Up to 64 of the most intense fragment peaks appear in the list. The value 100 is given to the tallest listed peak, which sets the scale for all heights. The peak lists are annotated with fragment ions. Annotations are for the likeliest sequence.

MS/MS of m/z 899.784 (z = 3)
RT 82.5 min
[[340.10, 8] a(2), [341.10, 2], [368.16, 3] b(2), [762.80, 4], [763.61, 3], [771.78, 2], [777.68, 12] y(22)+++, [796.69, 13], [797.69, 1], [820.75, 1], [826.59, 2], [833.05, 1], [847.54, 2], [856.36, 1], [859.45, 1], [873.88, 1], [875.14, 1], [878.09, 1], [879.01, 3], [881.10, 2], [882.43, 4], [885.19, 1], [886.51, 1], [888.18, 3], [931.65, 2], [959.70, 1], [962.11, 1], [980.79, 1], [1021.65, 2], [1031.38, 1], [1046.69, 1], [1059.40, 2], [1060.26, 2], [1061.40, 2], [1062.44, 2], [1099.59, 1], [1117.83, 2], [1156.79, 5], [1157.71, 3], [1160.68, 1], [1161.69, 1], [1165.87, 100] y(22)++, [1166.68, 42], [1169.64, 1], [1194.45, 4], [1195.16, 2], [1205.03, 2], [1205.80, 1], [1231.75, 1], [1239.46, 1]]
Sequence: [+57.0215]-YFPDGTVTWQVDGKPLTTGIETSK 40%; or other 60%
Precursor neutral mass: 2696.330 Da

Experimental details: Sample species: Rattus norvegicus. Experimental condition: strain: A10 (ATCC CRL-1476); material: aortic vascular smooth muscle cells; medium: high glucose DMEM with 10% fetal bovine serum; treatment: rabbit serum control pull-down; extract: immunoprecipitate eluate. Enzymatic digestion was performed using trypsin. Fragmentation: CID; instrument: LTQ Orbitrap Elite. Fragment masses are of low resolution, good to about 0.5 m/z.